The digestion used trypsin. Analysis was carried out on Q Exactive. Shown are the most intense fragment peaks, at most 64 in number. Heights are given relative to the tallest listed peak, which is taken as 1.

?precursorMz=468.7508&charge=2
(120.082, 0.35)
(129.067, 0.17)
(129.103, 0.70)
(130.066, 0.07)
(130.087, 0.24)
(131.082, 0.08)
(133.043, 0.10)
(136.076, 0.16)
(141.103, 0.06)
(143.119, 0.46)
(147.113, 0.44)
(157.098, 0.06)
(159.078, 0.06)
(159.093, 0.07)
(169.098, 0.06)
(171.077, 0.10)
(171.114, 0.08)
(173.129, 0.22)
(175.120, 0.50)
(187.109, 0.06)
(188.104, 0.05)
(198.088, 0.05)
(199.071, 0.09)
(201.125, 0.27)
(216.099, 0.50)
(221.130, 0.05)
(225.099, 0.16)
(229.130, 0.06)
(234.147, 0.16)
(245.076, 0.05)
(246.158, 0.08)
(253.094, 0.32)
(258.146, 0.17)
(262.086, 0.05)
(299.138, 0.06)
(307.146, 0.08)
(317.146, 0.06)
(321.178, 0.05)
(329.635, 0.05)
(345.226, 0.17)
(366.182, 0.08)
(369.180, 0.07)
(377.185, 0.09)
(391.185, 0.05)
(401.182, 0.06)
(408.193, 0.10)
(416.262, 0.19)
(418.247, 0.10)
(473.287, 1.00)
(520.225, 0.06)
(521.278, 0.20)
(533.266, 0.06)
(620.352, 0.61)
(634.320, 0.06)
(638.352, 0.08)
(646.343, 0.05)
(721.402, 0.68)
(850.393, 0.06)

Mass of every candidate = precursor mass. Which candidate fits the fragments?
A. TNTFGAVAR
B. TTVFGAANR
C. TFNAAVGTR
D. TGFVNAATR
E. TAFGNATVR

A = TNTFGAVAR.

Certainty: high, 99%
Peak assignments:
120.08 F immonium
129.07 int GA
143.12 int AV-CO
171.11 int AV
175.12 y1
188.10 a2
198.09 b2-H2O
199.07 b2-NH3
216.10 b2
229.13 y2-NH3
246.16 y2
299.14 b3-H2O
317.15 b3
345.23 y3
377.19 int TFGA
416.26 y4
473.29 y5
620.35 y6
721.40 y7